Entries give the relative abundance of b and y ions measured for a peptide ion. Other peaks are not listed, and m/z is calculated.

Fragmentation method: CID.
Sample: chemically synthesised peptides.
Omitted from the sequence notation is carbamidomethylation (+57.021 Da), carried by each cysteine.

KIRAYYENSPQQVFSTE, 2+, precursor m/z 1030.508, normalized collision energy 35
(336.1401; 0.02) [y3]
(398.2874; 0.05) [b3]
(469.3245; 0.03) [b4]
(483.2086; 0.06) [y4]
(563.2880; 0.01) [b9(2+)]
(582.2770; 0.04) [y5]
(611.8144; 0.01) [b10(2+)]
(632.3879; 0.15) [b5]
(675.8437; 0.06) [b11(2+)]
(710.3356; 0.06) [y6]
(739.8730; 0.09) [b12(2+)]
(789.4072; 0.76) [b13(2+)]
(795.4512; 0.23) [b6]
(838.3941; 0.03) [y7]
(862.9414; 1.00) [b14(2+)]
(906.4574; 0.47) [b15(2+)]
(909.9183; 0.02) [y15(2+)]
(924.4938; 0.38) [b7]
(935.4469; 0.39) [y8]
(956.9813; 0.49) [b16(2+)]
(966.4603; 0.11) [y16(2+)]
(1022.4789; 0.03) [y9]
(1038.5367; 0.20) [b8]
(1125.5687; 0.42) [b9]
(1136.5219; 0.07) [y10]
(1222.6215; 0.04) [b10]
(1265.5645; 0.04) [y11]
(1350.6801; 0.22) [b11]
(1428.6278; 0.05) [y12]
(1478.7386; 0.24) [b12]
(1577.8070; 0.30) [b13]
(1662.7281; 0.01) [y14]
(1724.8755; 0.03) [b14]
(1818.8293; 0.03) [y15]

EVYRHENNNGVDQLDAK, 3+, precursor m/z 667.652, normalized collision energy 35
(218.1499; 0.18) [y2]
(229.1183; 0.02) [b2]
(333.1768; 0.04) [y3]
(343.1745; 0.02) [b5(2+)]
(407.6957; 0.03) [b6(2+)]
(446.2609; 0.05) [y4]
(464.7172; 0.08) [b7(2+)]
(521.7387; 0.08) [b8(2+)]
(537.2647; 0.01) [y10(2+)]
(548.2827; 0.06) [b4]
(574.3195; 0.17) [y5]
(578.7601; 0.15) [b9(2+)]
(594.2862; 0.02) [y11(2+)]
(607.2709; 0.15) [b10(2+)]
(656.8051; 1.00) [b11(2+)]
(658.8075; 0.08) [y12(2+)]
(685.3416; 0.07) [b5]
(689.3464; 0.36) [y6]
(714.3185; 0.11) [b12(2+)]
(727.3369; 0.05) [y13(2+)]
(778.3478; 0.11) [b13(2+)]
(788.4149; 0.11) [y7]
(805.3875; 0.06) [y14(2+)]
(814.3842; 0.07) [b6]
(834.8899; 0.08) [b14(2+)]
(845.4363; 0.29) [y8]
(886.9192; 0.28) [y15(2+)]
(892.4033; 0.80) [b15(2+)]
(928.4272; 0.16) [b7]
(959.4792; 0.11) [y9]
(1042.4701; 0.02) [b8]
(1073.5222; 0.06) [y10]
(1187.5651; 0.04) [y11]

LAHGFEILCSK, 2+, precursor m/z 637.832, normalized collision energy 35
(234.1448; 0.02) [y2]
(322.1874; 0.08) [b3]
(379.2088; 0.02) [b4]
(394.1755; 0.06) [y3]
(507.2596; 0.05) [y4]
(526.2772; 0.03) [b5]
(545.7711; 1.00) [y9(2+)]
(581.2897; 0.07) [y10(2+)]
(620.3436; 0.19) [y5]
(655.3198; 0.03) [b6]
(749.3862; 0.06) [y6]
(768.4039; 0.04) [b7]
(881.4880; 0.05) [b8]
(896.4546; 0.09) [y7]
(953.4761; 0.30) [y8]
(1041.5186; 0.03) [b9]
(1090.5350; 0.01) [y9]

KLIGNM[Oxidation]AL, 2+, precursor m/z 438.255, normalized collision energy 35
(132.1019; 0.26) [y1]
(203.1390; 0.27) [y2]
(242.1863; 0.32) [b2]
(337.1887; 0.52) [b6(2+)]
(350.1744; 0.40) [y3]
(355.2704; 1.00) [b3]
(412.2918; 0.14) [b4]
(464.2173; 0.05) [y4]
(521.2388; 0.56) [y5]
(526.3348; 0.10) [b5]
(634.3229; 0.29) [y6]
(673.3702; 0.16) [b6]
(744.4073; 0.29) [b7]
(747.4069; 0.21) [y7]

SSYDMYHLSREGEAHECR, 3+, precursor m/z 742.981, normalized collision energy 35
(301.1292; 0.16) [y4(2+)]
(335.1496; 0.27) [y2]
(336.6477; 0.14) [y5(2+)]
(338.1347; 0.02) [b3]
(401.1690; 0.05) [y6(2+)]
(429.6798; 0.05) [y7(2+)]
(442.6658; 0.05) [b7(2+)]
(453.1616; 0.14) [b4]
(464.1922; 0.09) [y3]
(494.2011; 0.07) [y8(2+)]
(499.2078; 0.11) [b8(2+)]
(542.7239; 0.07) [b9(2+)]
(572.2516; 0.25) [y9(2+)]
(584.2021; 0.07) [b5]
(601.2511; 0.18) [y4]
(615.7676; 0.50) [y10(2+)]
(620.7744; 0.16) [b10(2+)]
(672.2882; 0.52) [y5]
(685.2957; 1.00) [b11(2+)]
(713.8065; 0.25) [b12(2+)]
(778.3278; 0.18) [b13(2+)]
(801.3308; 0.11) [y6]
(813.8463; 0.11) [b14(2+)]
(822.3708; 0.91) [y13(2+)]
(858.3523; 0.18) [y7]
(882.3757; 0.11) [b15(2+)]
(884.3243; 0.16) [b7]
(887.8911; 0.57) [y14(2+)]
(945.4045; 0.91) [y15(2+)]
(946.8970; 0.57) [b16(2+)]
(987.3949; 0.11) [y8]
(997.4084; 0.18) [b8]
(1026.9362; 0.66) [y16(2+)]
(1070.4521; 0.09) [y17(2+)]
(1084.4404; 0.05) [b9]
(1240.5415; 0.05) [b10]
(1555.6482; 0.05) [b13]

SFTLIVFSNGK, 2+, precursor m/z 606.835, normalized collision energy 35
(204.1343; 0.08) [y2]
(235.1077; 0.14) [b2]
(318.1772; 0.49) [y3]
(336.1554; 0.14) [b3]
(382.7187; 0.03) [y7(2+)]
(405.2092; 0.49) [y4]
(449.2395; 0.27) [b4]
(489.7846; 0.16) [y9(2+)]
(552.2776; 0.78) [y5]
(562.3235; 0.73) [b5]
(563.3188; 0.24) [y10(2+)]
(651.3461; 1.00) [y6]
(661.3920; 0.49) [b6]
(764.4301; 0.68) [y7]
(808.4603; 0.35) [b7]
(877.5142; 0.27) [y8]
(895.4924; 0.41) [b8]
(978.5618; 0.35) [y9]
(1009.5353; 0.19) [b9]
(1066.5568; 0.08) [b10]